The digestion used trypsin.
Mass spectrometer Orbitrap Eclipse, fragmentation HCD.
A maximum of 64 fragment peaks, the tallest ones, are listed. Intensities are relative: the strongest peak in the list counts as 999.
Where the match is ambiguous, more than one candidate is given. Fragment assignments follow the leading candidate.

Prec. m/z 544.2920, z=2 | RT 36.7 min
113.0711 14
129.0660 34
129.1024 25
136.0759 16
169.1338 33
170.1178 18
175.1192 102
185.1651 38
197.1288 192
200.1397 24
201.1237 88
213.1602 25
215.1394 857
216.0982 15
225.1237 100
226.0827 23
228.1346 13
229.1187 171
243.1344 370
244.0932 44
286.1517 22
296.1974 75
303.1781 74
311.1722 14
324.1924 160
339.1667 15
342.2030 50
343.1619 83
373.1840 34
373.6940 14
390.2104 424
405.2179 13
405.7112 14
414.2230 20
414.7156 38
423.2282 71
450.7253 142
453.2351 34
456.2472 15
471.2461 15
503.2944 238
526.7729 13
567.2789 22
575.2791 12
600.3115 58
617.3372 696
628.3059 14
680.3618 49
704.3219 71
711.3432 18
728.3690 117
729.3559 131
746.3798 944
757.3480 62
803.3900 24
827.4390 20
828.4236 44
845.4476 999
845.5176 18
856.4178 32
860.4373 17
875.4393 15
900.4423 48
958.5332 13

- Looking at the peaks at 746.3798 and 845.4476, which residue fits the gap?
  The residue matching the gap of 99.0678 is valine (V), residue mass 99.0684.

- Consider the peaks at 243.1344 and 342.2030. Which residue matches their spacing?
  The observed gap, 99.0686, agrees with the residue mass of valine (V), 99.0684.

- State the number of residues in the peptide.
  Residues: 9.

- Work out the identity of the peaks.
  y7 845.4476 | y6 746.3798 | a2 215.1394 | y5 617.3372 | y3 390.2104 | b2 243.1344 | y4 503.2944 | VE internal 229.1187 | b3-18 324.1924 | y6-17 729.3559 | y6-18 728.3690 | y1 175.1192 | b2-18 225.1237 | LS internal 201.1237 | VEN internal 343.1619 | y2 303.1781 | y7(2+) 423.2282 | y5-17 600.3115 | b3 342.2030 | b6-18 680.3618 | EN internal 244.0932 | y7-17 828.4236 | IV-28 internal 185.1651 | y7-17(2+) 414.7156 | b4-18 453.2351 | y3-17 373.1840 | IV internal 213.1602 | NL-28 internal 200.1397 | EN-18 internal 226.0827 | y2-17 286.1517 | b5-18 567.2789 | y7-18 827.4390 | y7-18(2+) 414.2230 | b4 471.2461 | SQ internal 216.0982 | IVEN internal 456.2472 | y6(2+) 373.6940 | NL internal 228.1346 | y8 958.5332

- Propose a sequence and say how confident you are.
  1) EIVENLSQR	99%

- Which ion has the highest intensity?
  The peak at m/z 845.4476 is the ion y7, which here means the last 7 residues (VENLSQR), charge 1+.